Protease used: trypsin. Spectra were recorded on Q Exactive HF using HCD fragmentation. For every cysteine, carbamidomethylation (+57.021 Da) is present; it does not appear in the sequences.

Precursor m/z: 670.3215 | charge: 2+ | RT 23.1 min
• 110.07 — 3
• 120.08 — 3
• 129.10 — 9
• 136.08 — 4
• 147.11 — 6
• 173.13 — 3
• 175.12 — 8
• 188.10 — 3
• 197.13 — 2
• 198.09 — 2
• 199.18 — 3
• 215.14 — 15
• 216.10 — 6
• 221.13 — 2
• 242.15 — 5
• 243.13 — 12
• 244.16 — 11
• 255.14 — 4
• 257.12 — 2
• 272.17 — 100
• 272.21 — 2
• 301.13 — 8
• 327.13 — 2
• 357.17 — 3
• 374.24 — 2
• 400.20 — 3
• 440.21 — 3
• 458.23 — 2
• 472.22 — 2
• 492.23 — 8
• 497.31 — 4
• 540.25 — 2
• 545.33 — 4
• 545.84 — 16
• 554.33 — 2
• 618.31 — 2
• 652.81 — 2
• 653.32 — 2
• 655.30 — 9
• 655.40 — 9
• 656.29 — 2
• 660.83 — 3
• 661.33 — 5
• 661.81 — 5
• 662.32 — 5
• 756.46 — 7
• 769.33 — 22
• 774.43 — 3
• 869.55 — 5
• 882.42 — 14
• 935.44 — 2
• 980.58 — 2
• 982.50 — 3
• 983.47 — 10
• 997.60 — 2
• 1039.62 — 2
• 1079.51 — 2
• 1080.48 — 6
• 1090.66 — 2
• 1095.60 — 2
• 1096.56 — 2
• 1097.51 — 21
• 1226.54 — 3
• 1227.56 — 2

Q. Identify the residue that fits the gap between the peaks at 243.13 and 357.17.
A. The two peaks differ by 114.04; this matches asparagine (N), residue mass 114.04.

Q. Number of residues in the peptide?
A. 11 residues.

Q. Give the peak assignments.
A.
175.12 y(1) +R
492.23 y(4) +GME
769.33 y(6) +NY
882.42 y(7) +L
983.47 y(8) +T
1097.51 y(9) +N
1226.54 y(10) +E
243.13 b(2) +LE
357.17 b(3) +N
458.23 b(4) +T
1079.51 y(9)-H2O
1080.48 y(9)-NH3
540.25 y(9)-H2O 2+
440.21 b(4)-H2O
215.14 a(2)
661.81 parent-NH3 2+
136.08 Y immonium
662.32 parent-NH3 2+ isotope

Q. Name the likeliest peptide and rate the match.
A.
#1 LENTLNYGMER, probability 99%

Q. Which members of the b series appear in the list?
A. b2, b3 and b4.

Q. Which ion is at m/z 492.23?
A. The peak at m/z 492.23 comes from y(4), that is, the last 4 residues (GMER), charge 1+.

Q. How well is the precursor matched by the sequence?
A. A theoretical m/z of 670.3192 puts the error at +3.5 ppm.

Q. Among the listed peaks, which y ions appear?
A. y1, y4, y6, y7, y8, y9 and y10.